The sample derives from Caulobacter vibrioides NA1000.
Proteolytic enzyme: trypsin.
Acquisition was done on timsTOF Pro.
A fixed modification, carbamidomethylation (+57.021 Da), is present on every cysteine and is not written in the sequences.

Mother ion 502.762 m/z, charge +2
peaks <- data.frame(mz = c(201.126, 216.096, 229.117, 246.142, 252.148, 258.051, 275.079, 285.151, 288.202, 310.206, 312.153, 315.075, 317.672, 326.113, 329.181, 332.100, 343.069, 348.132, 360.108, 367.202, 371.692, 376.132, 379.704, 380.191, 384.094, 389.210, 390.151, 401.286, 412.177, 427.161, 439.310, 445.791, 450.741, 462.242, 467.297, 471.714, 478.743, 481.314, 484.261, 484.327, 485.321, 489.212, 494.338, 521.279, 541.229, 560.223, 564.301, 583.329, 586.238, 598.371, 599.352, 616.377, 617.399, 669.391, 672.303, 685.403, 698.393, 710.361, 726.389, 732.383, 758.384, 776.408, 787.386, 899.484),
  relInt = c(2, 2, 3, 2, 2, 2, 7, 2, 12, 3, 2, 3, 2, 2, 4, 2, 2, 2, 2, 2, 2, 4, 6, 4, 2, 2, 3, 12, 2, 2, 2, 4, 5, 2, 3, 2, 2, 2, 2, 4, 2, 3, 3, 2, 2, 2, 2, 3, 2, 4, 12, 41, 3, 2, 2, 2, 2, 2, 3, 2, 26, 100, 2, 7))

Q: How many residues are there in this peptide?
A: The peptide has 8 residues.

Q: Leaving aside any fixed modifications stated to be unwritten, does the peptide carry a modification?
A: No reportable modification.

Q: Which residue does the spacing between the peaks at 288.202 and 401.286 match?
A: The step is 113.084; leucine or isoleucine (L/I) has residue mass 113.084 and matches it.

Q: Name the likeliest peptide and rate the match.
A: {"DICNTLLR": "high, 98%"}

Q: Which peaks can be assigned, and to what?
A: a2 at 201.126; int. NT at 216.096; b2 at 229.117; int. CN at 275.079; y2 at 288.202; int. NTL at 329.181; y6-H2O 2+ at 379.704; y6-NH3 2+ at 380.191; y3 at 401.286; y4-H2O at 484.327; int. ICNT at 489.212; y5-H2O at 598.371; y5-NH3 at 599.352; y5 at 616.377; y6 at 776.408

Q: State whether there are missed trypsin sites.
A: None present.